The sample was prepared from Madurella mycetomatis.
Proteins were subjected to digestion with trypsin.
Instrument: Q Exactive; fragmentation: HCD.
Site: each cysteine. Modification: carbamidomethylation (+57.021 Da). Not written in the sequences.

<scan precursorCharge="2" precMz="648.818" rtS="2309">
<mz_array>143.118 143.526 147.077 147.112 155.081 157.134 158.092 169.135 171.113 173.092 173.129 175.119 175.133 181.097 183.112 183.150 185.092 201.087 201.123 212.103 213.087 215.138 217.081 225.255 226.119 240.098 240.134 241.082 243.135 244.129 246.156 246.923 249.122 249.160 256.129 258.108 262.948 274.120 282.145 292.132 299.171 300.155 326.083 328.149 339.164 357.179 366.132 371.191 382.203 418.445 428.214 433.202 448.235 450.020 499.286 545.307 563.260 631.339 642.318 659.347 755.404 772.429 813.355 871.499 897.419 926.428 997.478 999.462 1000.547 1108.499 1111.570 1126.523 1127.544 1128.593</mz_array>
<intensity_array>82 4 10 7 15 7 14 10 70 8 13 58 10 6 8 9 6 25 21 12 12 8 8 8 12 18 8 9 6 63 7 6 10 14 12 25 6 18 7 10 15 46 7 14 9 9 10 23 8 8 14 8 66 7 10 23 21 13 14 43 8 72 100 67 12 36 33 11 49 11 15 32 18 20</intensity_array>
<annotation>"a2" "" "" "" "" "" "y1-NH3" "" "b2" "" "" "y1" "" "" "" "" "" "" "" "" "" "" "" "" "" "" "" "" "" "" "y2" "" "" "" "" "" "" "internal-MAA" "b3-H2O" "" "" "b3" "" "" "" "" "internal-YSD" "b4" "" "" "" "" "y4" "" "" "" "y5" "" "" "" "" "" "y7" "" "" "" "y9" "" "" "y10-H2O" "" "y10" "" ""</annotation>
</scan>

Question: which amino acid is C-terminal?
Arginine (R)

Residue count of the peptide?
Residues: 12.

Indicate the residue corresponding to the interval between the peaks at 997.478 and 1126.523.
With a residue mass of 129.043, glutamate (E) matches the gap of 129.045.

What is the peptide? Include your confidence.
AVEALYSDMAAR (almost certain)

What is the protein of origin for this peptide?
60S ribosomal protein L20 (MMYC01_200663, A0A175WJ80), residues 103 to 114.

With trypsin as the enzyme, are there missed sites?
None present.

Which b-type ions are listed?
b2, b3 and b4.